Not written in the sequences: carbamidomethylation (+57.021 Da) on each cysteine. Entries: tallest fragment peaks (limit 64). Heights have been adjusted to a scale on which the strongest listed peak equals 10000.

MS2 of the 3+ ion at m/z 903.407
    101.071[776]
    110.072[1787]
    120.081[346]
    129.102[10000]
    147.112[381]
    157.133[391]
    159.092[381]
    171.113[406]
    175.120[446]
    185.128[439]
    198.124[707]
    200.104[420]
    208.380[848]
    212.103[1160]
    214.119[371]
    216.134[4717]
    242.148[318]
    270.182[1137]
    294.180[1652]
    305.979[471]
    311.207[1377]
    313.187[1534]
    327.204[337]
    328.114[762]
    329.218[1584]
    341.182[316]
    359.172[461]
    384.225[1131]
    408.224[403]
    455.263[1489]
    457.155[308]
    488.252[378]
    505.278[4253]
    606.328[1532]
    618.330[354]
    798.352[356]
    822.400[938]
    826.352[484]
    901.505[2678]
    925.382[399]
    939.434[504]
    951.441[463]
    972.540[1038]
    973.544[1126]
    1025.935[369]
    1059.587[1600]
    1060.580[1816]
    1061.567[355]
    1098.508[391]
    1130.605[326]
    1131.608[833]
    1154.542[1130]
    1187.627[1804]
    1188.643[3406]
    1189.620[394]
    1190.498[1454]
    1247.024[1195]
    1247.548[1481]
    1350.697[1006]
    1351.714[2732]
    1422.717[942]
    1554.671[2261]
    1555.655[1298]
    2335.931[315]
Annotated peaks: 110.07 = H immonium; 120.08 = F immonium; 129.10 = y1-H2O; 147.11 = y1; 159.09 = W immonium; 198.12 = b2-H2O; 216.13 = b2; 294.18 = y2; 311.21 = b3-H2O; 328.11 = internal PDD; 329.22 = b3; 359.17 = internal PNF; 408.22 = y3; 455.26 = b5-H2O; 457.16 = internal PDDE; 488.25 = y4-NH3; 505.28 = y4; 606.33 = y5; 822.40 = y7; 925.38 = y16++; 951.44 = y8; 1098.51 = y9; 1154.54 = b11; 1190.50 = y21++; 1247.02 = y22++; 1554.67 = y13
Top hit: SKLGSWAETGHPDDEFESETPNFK
Confidence: firm
Close rivals: none
Modifications: none | Share of listed intensity explained: 53% | Bond coverage: 12 of 23 | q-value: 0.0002 | Order not fixed by the main ion series: S1-K2, G4-E8, T9-H11, P12-E15, S18-E19

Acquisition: The analysed material came from Homo sapiens. Sample details: run type: fraction series; material: kidney cortex biopsy, pooled; fraction: gel slice 17. The digest was prepared with trypsin. MS instrument: Q Exactive HF.